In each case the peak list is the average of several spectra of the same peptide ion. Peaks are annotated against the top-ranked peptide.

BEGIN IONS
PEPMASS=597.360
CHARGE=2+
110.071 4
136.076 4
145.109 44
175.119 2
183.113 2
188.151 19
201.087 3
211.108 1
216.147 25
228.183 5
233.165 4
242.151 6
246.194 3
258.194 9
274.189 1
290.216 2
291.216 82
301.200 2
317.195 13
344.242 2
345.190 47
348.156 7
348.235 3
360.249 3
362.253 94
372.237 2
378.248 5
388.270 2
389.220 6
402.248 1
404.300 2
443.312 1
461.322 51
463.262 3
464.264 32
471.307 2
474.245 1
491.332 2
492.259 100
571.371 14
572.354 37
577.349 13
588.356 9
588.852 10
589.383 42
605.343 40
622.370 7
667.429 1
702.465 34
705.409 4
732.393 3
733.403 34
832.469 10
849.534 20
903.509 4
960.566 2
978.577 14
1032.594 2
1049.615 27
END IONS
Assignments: 291.22 y1 +K(itraq4), 362.25 y2 +A, 461.32 y3 +V, 589.38 y4 +Q, 702.47 y5 +I, 849.53 y6 +F, 978.58 y7 +E, 216.15 b1 +(itraq4)-A, 345.19 b2 +E, 492.26 b3 +F, 605.34 b4 +I, 733.40 b5 +Q, 832.47 b6 +V, 903.51 b7 +A, 274.19 y1-NH3, 344.24 y2-H2O, 443.31 y3-H2O, 571.37 y4-H2O, 572.35 y4-NH3, 960.57 y7-H2O, 474.25 b3-H2O, 188.15 a1, 317.20 a2, 464.26 a3, 577.35 a4, 705.41 a5, 588.36 p-H2O²⁺, 588.85 p-NH3²⁺, 242.15 internal IQ, 389.22 internal FIQ, 145.11 cleaved tag
Peptide candidates:
#1 (itraq4)-AEFIQVAK(itraq4)	very strong
Mods: an iTRAQ 4-plex tag on the N-terminus and an iTRAQ 4-plex tag on K8
Elemental formula: C50[13C]6H92N12[15N]2O14
Theoretical neutral mass: 1192.7059 Da
Intensity explained: 88%

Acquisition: Organism: Plasmodium falciparum. The fragmentation method was HCD.